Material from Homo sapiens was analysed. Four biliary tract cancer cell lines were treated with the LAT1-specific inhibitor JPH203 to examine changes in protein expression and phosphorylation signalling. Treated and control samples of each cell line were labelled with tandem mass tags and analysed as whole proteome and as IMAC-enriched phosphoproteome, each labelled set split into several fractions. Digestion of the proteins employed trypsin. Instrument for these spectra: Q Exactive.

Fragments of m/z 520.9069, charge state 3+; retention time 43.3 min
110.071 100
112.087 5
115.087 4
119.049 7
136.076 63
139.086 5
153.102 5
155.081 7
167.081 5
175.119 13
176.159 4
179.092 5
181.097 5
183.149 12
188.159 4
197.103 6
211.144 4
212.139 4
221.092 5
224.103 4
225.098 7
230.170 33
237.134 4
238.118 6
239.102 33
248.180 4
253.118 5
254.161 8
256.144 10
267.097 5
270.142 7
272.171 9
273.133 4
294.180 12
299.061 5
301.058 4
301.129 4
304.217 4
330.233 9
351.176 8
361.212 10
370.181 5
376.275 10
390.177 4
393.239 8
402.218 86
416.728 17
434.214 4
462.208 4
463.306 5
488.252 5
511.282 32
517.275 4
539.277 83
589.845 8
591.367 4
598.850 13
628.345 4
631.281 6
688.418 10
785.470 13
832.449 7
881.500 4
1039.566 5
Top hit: (+229.16)-GDHPLT(+79.97)PGSHYA, probability 90%
Calculated monoisotopic mass: 1559.6973 Da; Mass error: +1.0 ppm; Share of listed intensity explained: 61%; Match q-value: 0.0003; Protein match: Calcium release-activated calcium channel protein 1 (ORAI1, Q96D31); Location: 290-301; Organism: Homo sapiens; Observed mass: 1559.699 Da; Residues whose order the peaks leave open: G1-D2, P4-T6, P7-S9, Y11-A12
Assigned peaks: 253.118 [y(2)], 390.177 [y(3)], 631.281 [y(6)], 402.218 [b(2)], 539.277 [b(3)], 270.142 [b(3)^2+], 832.449 [b(6)-H3PO4], 416.728 [b(6)-H3PO4^2+], 511.282 [a(3)], 155.081 [int. PG], 183.149 [int. PL-CO], 197.103 [int. SH-CO], 211.144 [int. PL], 225.098 [int. SH], 273.133 [int. HY-CO], 301.129 [int. HY], 110.071 [imm H], 136.076 [imm Y], 230.170 [whole tag]